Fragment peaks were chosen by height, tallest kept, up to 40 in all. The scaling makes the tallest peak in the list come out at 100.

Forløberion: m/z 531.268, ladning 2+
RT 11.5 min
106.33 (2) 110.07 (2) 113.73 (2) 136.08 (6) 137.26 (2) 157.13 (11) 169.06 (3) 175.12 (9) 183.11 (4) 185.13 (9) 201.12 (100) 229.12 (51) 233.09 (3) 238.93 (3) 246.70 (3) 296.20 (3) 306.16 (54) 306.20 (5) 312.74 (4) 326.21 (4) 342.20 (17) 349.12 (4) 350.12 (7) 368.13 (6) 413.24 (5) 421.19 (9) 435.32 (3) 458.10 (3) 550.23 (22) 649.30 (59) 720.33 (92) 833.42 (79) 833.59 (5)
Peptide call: DILAVEDMR (99%)
PTMs: none | Monoisotopic mass: 1060.5223 Da | Share of listed intensity explained: 88% | Bond coverage: 7 of 8 | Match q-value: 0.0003 | Measured neutral mass: 1060.521 Da
Fragment assignments:
m/z 201.12: a_2
m/z 720.33: y_6
m/z 833.42: y_7
m/z 649.30: y_5
m/z 306.16: y_2
m/z 229.12: b_2
m/z 550.23: y_4
m/z 342.20: b_3
m/z 157.13: int. LA-CO
m/z 175.12: y_1
m/z 421.19: y_3
m/z 185.13: int. LA
m/z 413.24: b_4

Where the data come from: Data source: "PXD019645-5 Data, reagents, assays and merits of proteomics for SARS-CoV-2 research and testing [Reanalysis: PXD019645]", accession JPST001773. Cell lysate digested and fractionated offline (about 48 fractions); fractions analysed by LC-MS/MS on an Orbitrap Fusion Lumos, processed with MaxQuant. The digesting enzyme was trypsin. Tandem mass spectra were obtained on Orbitrap Fusion Lumos.